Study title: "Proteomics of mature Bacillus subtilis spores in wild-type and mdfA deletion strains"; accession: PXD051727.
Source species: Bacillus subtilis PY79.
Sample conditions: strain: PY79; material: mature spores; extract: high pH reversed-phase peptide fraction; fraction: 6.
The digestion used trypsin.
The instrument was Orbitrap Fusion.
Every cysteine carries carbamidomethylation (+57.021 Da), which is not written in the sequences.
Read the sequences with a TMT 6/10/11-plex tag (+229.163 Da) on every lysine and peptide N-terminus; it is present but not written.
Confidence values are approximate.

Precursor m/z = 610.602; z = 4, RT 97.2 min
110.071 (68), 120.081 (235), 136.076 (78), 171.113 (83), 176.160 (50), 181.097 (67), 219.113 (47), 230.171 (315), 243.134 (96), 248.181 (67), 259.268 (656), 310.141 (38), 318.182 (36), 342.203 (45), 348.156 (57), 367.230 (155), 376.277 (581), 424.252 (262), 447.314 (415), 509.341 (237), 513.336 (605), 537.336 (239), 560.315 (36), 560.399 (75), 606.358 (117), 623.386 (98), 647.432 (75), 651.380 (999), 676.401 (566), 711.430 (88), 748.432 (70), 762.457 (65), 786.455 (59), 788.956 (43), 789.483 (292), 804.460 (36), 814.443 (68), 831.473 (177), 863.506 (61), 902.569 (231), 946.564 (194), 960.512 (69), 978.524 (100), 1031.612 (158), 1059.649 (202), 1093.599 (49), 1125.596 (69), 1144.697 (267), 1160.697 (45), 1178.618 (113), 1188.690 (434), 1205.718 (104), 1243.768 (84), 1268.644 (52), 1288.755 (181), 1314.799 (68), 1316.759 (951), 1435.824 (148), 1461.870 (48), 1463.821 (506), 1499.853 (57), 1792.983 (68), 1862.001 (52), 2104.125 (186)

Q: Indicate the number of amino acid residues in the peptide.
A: It has 17 residues.

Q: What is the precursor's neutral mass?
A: A neutral mass of 2438.379 Da follows from (m/z − 1.00728) × 4.

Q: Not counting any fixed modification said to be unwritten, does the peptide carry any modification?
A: No modifications to list.

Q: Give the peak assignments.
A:
376.277: y1
513.336: y2
676.401: y3
789.483: y4
902.569: y5
1031.612: y6
1144.697: y7
1243.768: y8
1314.799: y9
1461.870: y10
367.230: b1
424.252: b2
537.336: b3
651.380: b4
748.432: b5
978.524: b7
1125.596: b8
831.473: b6-H2O
960.512: b7-H2O
1178.618: b9-H2O
509.341: a3
623.386: a4
171.113: int(GL)
219.113: int(FA)
243.134: int(LE)
318.182: int(FAV)
342.203: int(VLE)
348.156: int(EFA)
110.071: imm(H)
120.081: imm(F)
136.076: imm(Y)
230.171: tag ion

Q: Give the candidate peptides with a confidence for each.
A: HGLNPTEFAVLELLYHK (99%)

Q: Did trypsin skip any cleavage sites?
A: The peptide contains none.